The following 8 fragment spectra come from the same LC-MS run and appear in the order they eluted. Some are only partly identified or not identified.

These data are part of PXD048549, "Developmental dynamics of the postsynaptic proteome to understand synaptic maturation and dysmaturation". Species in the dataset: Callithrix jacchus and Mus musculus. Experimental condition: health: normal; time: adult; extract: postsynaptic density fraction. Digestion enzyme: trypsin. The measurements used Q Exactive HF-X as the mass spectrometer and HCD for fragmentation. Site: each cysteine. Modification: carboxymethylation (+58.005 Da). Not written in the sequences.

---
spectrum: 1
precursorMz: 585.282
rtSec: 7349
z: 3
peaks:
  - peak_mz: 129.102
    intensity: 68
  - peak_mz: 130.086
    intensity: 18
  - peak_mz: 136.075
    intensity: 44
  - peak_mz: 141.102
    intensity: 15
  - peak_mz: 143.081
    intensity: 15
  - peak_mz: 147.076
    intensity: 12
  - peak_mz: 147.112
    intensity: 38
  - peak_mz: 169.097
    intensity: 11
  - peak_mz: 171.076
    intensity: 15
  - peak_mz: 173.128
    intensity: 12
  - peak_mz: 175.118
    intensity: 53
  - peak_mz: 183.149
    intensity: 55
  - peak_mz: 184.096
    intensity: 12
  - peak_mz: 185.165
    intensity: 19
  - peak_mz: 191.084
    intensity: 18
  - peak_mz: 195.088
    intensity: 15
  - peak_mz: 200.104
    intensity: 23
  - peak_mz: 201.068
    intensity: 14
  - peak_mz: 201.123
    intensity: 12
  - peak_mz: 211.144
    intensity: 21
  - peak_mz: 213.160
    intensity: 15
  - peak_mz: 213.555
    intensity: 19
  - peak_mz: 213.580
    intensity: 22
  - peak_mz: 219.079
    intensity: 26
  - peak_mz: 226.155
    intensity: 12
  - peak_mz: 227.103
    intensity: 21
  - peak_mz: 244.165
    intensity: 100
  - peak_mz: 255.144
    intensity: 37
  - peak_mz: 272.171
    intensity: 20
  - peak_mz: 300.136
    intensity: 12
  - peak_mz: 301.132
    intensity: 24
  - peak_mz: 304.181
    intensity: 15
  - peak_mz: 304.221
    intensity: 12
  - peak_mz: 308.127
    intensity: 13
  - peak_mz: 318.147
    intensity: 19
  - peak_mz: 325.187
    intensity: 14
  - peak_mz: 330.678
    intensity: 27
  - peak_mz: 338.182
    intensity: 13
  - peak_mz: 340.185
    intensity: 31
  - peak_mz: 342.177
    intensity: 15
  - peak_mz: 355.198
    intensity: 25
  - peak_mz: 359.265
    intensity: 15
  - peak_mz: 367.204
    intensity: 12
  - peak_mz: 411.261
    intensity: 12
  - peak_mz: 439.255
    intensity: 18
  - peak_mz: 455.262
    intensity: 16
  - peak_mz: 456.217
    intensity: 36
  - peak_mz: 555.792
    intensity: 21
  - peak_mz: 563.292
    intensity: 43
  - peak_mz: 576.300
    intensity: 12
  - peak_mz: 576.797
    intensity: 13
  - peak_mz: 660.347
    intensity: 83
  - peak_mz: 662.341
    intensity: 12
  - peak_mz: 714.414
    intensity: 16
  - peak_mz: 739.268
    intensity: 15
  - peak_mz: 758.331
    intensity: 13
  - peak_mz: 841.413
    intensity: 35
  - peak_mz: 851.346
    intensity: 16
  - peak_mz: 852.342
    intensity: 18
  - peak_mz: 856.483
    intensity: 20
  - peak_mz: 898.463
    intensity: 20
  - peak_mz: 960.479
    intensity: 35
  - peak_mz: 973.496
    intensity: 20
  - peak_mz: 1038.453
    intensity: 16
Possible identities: unknown
Precursor neutral mass: 1752.824 Da

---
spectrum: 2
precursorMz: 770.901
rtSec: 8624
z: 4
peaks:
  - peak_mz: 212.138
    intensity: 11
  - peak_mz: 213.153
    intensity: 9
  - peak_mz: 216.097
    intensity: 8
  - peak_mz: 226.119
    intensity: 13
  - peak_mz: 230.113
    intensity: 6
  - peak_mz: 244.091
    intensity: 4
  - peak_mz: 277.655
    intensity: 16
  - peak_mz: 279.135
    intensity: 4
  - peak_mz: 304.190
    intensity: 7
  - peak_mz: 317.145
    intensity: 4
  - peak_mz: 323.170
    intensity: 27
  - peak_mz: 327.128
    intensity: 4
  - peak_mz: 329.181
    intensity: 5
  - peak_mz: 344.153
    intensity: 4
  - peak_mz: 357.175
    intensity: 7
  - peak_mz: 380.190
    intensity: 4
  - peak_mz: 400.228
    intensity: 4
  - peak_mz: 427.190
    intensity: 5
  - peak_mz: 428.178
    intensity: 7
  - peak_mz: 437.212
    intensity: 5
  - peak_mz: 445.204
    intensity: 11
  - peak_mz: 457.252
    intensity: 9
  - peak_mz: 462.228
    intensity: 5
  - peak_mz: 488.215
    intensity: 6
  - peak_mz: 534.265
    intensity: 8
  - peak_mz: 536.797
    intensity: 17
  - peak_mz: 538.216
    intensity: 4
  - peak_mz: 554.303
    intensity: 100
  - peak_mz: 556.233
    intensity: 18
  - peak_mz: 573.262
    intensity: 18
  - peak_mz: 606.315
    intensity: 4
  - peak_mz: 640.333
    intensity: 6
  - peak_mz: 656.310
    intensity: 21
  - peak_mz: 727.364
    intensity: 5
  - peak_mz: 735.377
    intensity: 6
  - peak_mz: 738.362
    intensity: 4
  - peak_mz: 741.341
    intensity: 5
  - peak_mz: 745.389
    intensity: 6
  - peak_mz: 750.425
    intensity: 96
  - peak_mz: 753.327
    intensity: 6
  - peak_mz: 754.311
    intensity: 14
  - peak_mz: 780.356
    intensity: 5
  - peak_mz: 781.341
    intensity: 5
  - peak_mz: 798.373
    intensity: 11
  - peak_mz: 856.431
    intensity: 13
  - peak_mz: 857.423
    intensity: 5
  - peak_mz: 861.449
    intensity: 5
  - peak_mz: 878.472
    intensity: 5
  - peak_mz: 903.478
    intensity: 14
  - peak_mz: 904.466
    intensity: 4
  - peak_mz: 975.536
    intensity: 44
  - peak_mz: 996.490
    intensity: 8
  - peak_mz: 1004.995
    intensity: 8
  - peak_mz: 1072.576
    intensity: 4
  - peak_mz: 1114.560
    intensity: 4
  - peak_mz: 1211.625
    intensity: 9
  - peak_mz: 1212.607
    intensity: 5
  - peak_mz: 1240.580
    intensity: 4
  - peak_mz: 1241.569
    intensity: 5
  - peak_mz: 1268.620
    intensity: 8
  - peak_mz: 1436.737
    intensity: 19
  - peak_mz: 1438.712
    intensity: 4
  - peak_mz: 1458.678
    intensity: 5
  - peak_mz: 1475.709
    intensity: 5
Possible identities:
* QTSQQPAGPPAQQRPPPQGGPPQPVPGPQR 0.90
Monoisotopic mass: 3079.5700 Da
Explained intensity: 67%
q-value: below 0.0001
Precursor neutral mass: 3079.575 Da
Assigned peaks: y3 = 400.228, y4 = 457.252, y5 = 554.303, y5(2+) = 277.655, y7 = 750.425, y8 = 878.472, y9 = 975.536, y10 = 1072.576, y10(2+) = 536.797, b2 = 230.113, b3 = 317.145, b4 = 445.204, b5 = 573.262, b7 = 741.341, b8 = 798.373, b14(2+) = 738.362, b20(2+) = 1004.995, y8-NH3 = 861.449, b4-H2O = 427.190, b4-NH3 = 428.178, b5-NH3 = 556.233, b8-H2O = 780.356, b8-NH3 = 781.341, b20-NH3(2+) = 996.490, int. SQ = 216.097, int. QP = 226.119, int. PPQ = 323.170, int. SQQ = 344.153, int. PPQG = 380.190, int. PPQGG = 437.212, int. PPPQGG = 534.265

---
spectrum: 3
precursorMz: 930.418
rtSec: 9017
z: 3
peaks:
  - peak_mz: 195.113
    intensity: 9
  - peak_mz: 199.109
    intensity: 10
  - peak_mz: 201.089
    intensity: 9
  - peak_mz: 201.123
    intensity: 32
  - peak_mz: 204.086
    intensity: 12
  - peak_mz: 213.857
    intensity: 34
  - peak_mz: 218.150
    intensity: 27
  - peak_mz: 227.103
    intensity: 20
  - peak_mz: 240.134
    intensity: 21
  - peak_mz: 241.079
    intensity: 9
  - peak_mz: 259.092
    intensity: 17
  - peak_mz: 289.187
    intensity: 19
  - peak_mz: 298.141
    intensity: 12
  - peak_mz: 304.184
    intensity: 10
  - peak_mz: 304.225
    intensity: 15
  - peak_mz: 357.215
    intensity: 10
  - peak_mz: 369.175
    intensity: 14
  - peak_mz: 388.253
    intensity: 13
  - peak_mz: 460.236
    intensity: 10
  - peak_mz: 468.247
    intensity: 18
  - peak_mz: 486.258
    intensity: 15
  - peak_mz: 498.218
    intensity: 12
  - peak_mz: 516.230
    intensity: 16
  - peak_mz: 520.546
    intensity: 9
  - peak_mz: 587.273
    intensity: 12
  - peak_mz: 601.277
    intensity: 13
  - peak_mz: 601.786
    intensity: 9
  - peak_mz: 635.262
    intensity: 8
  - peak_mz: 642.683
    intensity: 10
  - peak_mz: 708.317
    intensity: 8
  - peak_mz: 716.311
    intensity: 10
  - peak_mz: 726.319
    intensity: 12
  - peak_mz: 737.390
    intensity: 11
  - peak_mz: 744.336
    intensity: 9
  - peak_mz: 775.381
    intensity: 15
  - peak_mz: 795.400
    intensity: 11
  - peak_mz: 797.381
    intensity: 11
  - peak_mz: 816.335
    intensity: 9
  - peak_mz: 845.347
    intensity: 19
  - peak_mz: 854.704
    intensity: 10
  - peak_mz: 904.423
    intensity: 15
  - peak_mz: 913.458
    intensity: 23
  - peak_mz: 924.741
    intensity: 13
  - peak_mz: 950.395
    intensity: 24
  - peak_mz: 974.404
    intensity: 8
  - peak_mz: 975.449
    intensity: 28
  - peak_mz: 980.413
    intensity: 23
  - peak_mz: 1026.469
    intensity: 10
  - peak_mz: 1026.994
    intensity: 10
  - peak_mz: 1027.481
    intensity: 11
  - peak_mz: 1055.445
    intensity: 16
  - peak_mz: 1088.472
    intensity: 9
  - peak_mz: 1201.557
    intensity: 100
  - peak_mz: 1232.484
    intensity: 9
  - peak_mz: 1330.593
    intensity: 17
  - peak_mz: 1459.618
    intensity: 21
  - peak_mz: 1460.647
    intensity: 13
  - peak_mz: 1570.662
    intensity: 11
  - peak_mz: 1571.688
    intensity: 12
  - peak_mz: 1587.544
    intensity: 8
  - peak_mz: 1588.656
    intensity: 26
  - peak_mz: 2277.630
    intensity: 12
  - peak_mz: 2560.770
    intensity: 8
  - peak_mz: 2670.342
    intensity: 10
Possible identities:
* EVKEEEAEEKEEEPEAEEEEVAAK 0.99
Monoisotopic mass: 2788.2298 Da
Explained intensity: 54%
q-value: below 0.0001
Precursor neutral mass: 2788.232 Da
Assigned peaks: y2 = 218.150, y3 = 289.187, y4 = 388.253, y7 = 775.381, y8 = 904.423, y9 = 975.449, b3 = 357.215, b4 = 486.258, b6 = 744.336, b10 = 1201.557, b10(2+) = 601.277, b11 = 1330.593, b12 = 1459.618, b13 = 1588.656, b4-H2O = 468.247, b6-H2O = 726.319, b7-H2O = 797.381, b9-H2O = 1055.445, b13-H2O = 1570.662, b13-NH3 = 1571.688, a2 = 201.123, parent-NH3(3+) = 924.741, int. EP-CO = 199.109, int. EP = 227.103, int. EE-H2O = 241.079, int. EE = 259.092, int. PEA = 298.141, int. KEEE = 516.230

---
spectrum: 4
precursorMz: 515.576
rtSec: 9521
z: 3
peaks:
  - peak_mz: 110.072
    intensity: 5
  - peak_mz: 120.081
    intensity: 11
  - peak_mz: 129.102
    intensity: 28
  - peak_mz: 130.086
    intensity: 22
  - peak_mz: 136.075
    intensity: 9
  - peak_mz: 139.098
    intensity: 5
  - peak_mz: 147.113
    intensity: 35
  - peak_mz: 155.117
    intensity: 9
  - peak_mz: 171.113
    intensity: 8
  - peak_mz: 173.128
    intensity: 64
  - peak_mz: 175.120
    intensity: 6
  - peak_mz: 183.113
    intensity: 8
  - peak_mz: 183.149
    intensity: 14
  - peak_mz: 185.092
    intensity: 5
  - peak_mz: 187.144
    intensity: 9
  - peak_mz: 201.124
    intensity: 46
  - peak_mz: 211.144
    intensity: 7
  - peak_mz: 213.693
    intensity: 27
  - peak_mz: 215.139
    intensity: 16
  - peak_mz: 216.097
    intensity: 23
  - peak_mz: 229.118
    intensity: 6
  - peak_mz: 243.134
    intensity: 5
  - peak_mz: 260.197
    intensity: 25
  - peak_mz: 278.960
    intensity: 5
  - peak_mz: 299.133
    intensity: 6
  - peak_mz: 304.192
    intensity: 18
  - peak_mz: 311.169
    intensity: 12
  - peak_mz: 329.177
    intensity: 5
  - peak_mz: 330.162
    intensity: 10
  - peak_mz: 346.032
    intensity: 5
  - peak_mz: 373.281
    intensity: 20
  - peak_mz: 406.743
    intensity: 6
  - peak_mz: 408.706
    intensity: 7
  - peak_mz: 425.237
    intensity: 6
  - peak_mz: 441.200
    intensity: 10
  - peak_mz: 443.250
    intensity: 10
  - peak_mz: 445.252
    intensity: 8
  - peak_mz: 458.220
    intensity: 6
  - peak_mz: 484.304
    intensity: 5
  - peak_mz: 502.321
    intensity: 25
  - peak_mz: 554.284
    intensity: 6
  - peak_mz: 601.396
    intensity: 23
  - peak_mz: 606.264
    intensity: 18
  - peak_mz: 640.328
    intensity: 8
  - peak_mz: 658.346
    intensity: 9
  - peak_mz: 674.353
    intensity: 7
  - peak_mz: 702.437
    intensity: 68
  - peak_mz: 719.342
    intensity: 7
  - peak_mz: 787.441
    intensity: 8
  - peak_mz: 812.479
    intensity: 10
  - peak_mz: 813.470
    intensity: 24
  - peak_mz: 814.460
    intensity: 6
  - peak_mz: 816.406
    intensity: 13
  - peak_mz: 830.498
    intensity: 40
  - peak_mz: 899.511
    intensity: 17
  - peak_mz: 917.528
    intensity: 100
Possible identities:
* KCCKGFCIDILK 0.60
* another sequence or form 0.40
Precursor neutral mass: 1543.706 Da
Assigned peaks: y1 = 147.113, y2 = 260.197, y3 = 373.281, y3(2+) = 187.144, y5 = 601.396, y1-H2O = 129.102, y1-NH3 = 130.086, immonium F = 120.081
Likely interfering peptide: ISQTVEILK, 2+, precursor 515.81. Ions: b2 = 201.124, y4 = 502.321, b6 = 658.346, y6 = 702.437, y7 = 830.498, y8 = 917.528

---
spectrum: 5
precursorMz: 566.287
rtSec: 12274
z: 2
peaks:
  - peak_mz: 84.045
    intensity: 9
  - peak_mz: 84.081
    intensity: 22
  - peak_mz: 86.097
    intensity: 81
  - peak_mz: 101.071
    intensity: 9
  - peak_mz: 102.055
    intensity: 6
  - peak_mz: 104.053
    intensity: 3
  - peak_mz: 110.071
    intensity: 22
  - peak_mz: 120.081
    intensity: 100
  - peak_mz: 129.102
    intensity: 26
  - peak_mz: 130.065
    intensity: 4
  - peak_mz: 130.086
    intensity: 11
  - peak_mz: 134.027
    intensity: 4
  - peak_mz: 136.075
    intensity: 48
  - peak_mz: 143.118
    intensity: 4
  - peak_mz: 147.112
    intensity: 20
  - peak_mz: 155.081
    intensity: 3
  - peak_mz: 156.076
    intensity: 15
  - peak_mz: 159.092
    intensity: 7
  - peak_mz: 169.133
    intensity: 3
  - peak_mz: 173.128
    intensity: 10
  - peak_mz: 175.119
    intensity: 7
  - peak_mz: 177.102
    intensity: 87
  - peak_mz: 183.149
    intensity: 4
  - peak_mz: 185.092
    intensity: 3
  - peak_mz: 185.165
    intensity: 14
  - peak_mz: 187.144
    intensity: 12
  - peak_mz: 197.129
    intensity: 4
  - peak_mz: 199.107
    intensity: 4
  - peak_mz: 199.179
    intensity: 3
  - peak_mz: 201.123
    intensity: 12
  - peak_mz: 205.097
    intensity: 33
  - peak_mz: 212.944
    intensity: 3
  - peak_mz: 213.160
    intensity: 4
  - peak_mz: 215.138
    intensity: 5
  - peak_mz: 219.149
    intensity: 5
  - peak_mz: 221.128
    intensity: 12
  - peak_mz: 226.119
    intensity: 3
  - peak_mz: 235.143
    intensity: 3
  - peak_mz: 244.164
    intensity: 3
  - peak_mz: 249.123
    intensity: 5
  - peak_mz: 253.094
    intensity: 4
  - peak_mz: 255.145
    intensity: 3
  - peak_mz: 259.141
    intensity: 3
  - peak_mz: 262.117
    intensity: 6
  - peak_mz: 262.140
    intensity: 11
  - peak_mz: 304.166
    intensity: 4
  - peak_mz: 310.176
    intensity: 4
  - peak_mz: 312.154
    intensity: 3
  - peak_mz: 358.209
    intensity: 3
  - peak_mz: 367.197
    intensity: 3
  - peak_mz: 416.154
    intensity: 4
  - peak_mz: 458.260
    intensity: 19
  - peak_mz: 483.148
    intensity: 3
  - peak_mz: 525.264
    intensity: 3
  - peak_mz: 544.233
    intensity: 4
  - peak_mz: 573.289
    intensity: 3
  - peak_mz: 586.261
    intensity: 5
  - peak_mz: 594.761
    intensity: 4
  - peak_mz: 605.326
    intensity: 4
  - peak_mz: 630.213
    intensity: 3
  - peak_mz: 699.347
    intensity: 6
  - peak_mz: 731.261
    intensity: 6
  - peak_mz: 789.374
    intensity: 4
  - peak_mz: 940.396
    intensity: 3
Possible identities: unassigned
Precursor neutral mass: 1130.559 Da

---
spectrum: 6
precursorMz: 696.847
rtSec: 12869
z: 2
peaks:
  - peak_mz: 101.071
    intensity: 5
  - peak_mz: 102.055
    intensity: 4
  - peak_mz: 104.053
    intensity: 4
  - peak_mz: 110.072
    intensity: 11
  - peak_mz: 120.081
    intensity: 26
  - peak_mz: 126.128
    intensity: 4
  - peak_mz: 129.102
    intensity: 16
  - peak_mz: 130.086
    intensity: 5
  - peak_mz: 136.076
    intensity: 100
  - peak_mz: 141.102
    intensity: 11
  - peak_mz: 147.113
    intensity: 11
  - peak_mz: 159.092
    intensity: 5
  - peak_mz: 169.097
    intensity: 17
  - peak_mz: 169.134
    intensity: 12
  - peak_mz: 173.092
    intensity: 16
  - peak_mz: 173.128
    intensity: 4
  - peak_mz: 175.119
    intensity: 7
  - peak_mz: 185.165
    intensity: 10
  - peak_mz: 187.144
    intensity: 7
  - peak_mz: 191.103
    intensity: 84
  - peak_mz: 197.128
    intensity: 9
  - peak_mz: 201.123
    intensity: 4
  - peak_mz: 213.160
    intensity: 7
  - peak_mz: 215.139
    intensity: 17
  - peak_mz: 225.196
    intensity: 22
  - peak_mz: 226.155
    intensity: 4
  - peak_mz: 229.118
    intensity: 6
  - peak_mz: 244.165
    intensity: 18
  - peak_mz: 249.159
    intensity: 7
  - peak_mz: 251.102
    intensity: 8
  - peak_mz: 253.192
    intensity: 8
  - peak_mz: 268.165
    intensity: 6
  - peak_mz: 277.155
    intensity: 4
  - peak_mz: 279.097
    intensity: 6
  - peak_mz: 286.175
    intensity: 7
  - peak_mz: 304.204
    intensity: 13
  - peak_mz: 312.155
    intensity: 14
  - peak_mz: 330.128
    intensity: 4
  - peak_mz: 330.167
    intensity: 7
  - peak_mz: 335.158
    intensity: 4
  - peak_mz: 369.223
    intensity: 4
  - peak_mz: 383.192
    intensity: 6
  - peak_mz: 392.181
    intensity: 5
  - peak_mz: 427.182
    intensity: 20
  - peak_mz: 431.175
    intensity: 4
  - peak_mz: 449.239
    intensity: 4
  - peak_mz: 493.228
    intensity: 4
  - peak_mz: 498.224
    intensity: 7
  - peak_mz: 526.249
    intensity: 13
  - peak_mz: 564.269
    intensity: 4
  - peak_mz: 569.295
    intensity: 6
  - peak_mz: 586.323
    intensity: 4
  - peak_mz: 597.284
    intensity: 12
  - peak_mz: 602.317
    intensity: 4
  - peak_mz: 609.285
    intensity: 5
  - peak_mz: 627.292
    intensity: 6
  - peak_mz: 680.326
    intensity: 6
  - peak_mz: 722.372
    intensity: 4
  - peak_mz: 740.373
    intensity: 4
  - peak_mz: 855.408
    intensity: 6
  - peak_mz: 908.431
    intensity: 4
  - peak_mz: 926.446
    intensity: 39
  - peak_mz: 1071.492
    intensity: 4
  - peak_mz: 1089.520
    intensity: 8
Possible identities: none found
Precursor neutral mass: 1391.679 Da

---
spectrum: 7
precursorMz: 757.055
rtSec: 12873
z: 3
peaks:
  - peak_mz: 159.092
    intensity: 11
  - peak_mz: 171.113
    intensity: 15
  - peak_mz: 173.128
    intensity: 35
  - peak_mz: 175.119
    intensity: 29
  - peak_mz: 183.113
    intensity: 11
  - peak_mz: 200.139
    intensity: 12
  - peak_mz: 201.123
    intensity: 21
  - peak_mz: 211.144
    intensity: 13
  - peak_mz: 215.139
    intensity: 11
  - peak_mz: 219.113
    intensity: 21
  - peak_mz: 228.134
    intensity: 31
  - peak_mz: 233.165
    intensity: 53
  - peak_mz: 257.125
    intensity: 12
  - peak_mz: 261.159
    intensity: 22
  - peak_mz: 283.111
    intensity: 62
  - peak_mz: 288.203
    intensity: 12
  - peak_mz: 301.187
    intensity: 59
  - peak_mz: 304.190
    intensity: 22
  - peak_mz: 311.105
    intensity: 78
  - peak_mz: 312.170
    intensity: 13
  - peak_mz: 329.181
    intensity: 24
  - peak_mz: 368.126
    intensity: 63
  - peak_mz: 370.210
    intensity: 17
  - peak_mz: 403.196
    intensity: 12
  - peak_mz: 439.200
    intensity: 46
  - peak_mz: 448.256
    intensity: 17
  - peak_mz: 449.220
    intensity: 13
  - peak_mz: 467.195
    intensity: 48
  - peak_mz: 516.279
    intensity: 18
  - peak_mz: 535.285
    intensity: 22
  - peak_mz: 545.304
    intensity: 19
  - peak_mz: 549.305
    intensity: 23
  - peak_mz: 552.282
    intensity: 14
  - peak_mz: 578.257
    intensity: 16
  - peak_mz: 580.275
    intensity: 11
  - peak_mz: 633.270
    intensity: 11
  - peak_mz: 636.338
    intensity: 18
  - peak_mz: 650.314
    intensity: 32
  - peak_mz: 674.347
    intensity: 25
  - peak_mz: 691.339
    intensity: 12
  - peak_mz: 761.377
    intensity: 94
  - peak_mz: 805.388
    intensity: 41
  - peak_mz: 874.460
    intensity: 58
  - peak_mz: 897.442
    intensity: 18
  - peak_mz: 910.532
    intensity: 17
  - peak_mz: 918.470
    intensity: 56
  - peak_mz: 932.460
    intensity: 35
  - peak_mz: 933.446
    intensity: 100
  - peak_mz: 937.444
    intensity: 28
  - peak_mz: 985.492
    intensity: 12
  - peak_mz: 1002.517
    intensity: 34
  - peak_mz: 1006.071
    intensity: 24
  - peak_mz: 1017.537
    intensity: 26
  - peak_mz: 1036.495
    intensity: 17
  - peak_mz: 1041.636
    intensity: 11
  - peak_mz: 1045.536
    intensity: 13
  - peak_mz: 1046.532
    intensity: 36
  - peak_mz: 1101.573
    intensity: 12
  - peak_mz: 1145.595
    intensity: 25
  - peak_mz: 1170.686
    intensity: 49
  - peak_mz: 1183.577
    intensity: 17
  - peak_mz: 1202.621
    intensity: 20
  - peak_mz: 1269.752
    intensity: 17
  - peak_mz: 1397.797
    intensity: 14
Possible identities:
* VAAQVDGGAQVQQVLNIECLR 0.99
Monoisotopic mass: 2268.1532 Da
Explained intensity: 16%
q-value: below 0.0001
Precursor neutral mass: 2268.143 Da
Assigned peaks: y1 = 175.119, y2 = 288.203, y3 = 449.220, y4 = 578.257, y5 = 691.339, y6 = 805.388, y6(2+) = 403.196, y7 = 918.470, y8 = 1017.537, y9 = 1145.595, b2 = 171.113, b4 = 370.210, b10 = 897.442
Likely interfering peptide: LFTTVRPLIEVQLSEEQIR, 3+, precursor 757.76. Ions: b2 = 261.159, y4 = 545.304, y5 = 674.347, y6 = 761.377, y7 = 874.460, y8 = 1002.517, b10 = 1170.686, b11 = 1269.752

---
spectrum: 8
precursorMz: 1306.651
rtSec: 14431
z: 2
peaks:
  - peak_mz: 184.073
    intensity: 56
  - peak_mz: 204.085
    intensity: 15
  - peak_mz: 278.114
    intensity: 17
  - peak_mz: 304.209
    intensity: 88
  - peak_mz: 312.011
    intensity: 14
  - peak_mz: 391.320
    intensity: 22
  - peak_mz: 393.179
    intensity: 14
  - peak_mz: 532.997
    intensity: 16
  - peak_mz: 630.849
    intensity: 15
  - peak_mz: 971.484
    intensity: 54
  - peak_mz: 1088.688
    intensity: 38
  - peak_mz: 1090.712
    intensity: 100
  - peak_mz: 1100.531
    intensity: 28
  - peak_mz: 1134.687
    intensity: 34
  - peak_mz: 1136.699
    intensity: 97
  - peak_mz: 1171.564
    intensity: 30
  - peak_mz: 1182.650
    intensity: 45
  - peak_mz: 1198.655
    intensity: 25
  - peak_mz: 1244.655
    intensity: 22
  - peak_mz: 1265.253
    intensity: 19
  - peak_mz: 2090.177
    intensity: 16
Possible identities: unassigned
Precursor neutral mass: 2611.287 Da